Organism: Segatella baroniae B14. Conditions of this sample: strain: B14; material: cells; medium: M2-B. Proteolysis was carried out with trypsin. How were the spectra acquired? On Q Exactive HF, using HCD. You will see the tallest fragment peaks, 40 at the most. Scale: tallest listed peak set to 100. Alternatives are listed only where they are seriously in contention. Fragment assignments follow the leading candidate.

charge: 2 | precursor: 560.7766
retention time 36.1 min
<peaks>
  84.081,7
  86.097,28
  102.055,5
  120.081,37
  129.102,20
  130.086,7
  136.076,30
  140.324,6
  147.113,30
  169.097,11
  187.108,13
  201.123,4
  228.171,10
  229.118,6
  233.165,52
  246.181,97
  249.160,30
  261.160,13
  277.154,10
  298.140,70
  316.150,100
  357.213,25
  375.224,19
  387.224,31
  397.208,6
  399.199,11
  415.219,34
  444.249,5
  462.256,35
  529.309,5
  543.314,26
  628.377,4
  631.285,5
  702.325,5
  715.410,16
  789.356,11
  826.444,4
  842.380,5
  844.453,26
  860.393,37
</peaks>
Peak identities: 147.113 -> y1 +K | 399.199 -> y3 +HD | 631.285 -> y5 +TM | 316.150 -> y5++ | 702.325 -> y6 +A | 789.356 -> y7 +S | 860.393 -> y8 +A | 261.160 -> b2 +FI | 129.102 -> y1-H2O | 130.086 -> y1-NH3 | 842.380 -> y8-H2O | 233.165 -> a2 | 84.081 -> immonium K-NH3 | 86.097 -> immonium L/I | 120.081 -> immonium F
Proposed peptides:
1) FIASATMHDK (prob. 99%)
Mods: none; Chemical formula: C49H77N13O15S; Calculated mass: 1119.5383 Da; Error: +0.3 ppm; Intensity explained: 41%; Backbone bonds with an ion: 6 of 9; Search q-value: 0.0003; Organism: Segatella baroniae; Neutral mass: 1119.539 Da
Apparently also in the isolation window: YLESVERPK, 2+, precursor 560.80. Ions: 277.154 -> b2 | 529.309 -> y4 | 628.377 -> y5 | 715.410 -> y6 | 844.453 -> y7